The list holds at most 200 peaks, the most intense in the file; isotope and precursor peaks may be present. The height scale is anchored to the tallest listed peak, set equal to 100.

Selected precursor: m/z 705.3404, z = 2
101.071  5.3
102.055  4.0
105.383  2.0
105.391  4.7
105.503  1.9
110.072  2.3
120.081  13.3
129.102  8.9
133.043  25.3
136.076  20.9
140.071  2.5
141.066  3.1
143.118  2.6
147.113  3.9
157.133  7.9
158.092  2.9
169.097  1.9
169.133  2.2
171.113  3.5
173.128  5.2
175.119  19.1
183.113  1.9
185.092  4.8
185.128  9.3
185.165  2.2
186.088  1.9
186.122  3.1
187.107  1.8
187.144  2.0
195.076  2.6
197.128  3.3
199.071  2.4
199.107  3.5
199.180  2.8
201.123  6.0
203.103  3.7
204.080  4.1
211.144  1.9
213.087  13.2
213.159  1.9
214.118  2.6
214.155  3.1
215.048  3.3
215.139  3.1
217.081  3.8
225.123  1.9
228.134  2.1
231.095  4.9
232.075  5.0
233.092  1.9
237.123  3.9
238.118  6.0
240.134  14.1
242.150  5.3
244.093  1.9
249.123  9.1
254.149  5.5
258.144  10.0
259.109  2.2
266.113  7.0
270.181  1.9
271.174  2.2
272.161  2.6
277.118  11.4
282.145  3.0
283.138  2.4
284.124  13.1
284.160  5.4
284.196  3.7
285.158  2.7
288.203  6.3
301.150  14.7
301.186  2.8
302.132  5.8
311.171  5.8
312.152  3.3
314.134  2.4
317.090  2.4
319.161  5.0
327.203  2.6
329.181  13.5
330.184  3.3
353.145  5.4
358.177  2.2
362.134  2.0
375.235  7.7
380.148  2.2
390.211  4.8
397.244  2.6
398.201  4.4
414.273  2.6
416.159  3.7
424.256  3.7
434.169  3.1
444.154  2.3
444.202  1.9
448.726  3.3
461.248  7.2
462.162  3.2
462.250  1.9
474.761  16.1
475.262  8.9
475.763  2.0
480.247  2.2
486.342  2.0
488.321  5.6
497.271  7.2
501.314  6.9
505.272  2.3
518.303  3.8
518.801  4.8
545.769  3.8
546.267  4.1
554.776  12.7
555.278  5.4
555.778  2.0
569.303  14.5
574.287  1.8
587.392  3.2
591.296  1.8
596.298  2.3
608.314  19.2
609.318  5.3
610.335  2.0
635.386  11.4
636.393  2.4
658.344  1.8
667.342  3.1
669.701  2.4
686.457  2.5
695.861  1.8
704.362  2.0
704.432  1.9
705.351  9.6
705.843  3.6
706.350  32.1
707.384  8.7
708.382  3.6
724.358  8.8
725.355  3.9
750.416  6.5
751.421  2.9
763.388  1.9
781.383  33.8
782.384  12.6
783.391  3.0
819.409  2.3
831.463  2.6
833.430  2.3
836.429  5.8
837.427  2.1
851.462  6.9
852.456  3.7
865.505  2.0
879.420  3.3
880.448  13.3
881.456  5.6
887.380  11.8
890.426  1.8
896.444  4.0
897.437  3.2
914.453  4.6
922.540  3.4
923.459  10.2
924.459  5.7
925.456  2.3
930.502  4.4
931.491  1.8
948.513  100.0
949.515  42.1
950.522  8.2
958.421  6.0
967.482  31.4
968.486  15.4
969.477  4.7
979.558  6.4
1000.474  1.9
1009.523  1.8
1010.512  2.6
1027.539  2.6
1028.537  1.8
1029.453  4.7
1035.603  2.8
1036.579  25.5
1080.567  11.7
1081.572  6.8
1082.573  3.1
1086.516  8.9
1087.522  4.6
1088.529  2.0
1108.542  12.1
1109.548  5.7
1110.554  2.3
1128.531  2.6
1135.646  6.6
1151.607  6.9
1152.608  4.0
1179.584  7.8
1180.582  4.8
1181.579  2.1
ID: ETAC[+57.0215]PTDFLSIR, probability 99%
Modified residues: carbamidomethylation on C4 | Chemical formula: C60H96N16O21S | Error: +0.4 ppm | Explained intensity: 33% | Peptide ends: one end was not made by the enzyme | Order not shown by the fragments: E1-T2
Peaks accounted for: a1 102.055 | immonium F 120.081 | immonium C(cam) 133.043 | y1-NH3 158.092 | y1 175.119 | a2 203.103 | b2-H2O 213.087 | b2 231.095 | y2-NH3 271.174 | b3-H2O 284.124 | y2 288.203 | b3 302.132 | internal PTD 314.134 | y3 375.235 | a4 434.169 | b4-H2O 444.154 | b4 462.162 | y8 2+ 474.761 | y8 2+ isotope 475.262 | y8 2+ 2nd isotope 475.763 | y4 488.321 | y9-H2O 2+ 545.769 | y9-NH3 2+ 546.267 | y9 2+ 554.776 | y9 2+ isotope 555.278 | y9 2+ 2nd isotope 555.778 | internal PTDFL 574.287 | y5 635.386 | y5 isotope 636.393 | y6 750.416 | y6 isotope 751.421 | y7 851.462 | y8-H2O 930.502 | y8-NH3 931.491 | y8 948.513 | y8 isotope 949.515 | y8 2nd isotope 950.522 | y9 1108.542 | y9 isotope 1109.548 | y9 2nd isotope 1110.554 | y10 1179.584 | y10 isotope 1180.582 | y10 2nd isotope 1181.579

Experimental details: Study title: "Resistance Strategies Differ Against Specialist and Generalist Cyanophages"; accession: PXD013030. Recorded for this sample: organism: Synechococcus; treatment: cyanophage infection. The sample was digested using trypsin. For these measurements the instrument was Q Exactive and fragmentation was done by HCD.